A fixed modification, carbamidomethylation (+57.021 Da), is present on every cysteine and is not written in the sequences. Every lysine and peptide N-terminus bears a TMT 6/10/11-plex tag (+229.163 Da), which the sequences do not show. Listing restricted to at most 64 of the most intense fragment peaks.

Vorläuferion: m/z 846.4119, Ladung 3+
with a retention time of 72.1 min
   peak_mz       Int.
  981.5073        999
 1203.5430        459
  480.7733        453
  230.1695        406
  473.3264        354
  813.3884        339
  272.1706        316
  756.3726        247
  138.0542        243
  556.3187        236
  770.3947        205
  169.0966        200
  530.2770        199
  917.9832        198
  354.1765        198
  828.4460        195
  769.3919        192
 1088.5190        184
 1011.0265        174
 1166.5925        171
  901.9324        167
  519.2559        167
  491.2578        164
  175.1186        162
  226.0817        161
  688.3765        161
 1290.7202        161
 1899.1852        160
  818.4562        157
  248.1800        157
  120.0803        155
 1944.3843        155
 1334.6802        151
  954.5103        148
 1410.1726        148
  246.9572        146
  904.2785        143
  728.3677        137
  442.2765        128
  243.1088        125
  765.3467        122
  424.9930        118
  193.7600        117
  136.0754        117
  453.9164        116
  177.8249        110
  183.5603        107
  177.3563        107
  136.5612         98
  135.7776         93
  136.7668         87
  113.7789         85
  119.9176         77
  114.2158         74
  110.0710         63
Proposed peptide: GEGGPEGFQDPAGQPEQAGGPGLR [good]
PTMs: only the fixed ones
Error: -0.3 ppm
Share of listed intensity explained: 40%
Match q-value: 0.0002
Protein match: IF rod domain-containing protein (NES, A0ABI7WPZ5)
Measured neutral mass: 2536.214 Da
Residues the ladder does not order: G1-G4, P5-E6, F8-Q9, P11-A12, G13-Q14, P15-A18, P21-L23
Annotation: 120.0803 -> imm. F; 175.1186 -> y1; 230.1695 -> whole tag; 354.1765 -> int. PAGQ; 442.2765 -> y4; 491.2578 -> y10++; 530.2770 -> b4; 556.3187 -> y6; 756.3726 -> b6; 813.3884 -> b7; 981.5073 -> y10; 1088.5190 -> b9; 1166.5925 -> y12; 1203.5430 -> b10; 1334.6802 -> y14

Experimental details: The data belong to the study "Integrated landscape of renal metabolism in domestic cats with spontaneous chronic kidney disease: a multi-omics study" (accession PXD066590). Species sampled: Felis catus. Conditions of this sample: material: kidney cortex. The proteins had been digested by trypsin. Instrument: Orbitrap Fusion Lumos.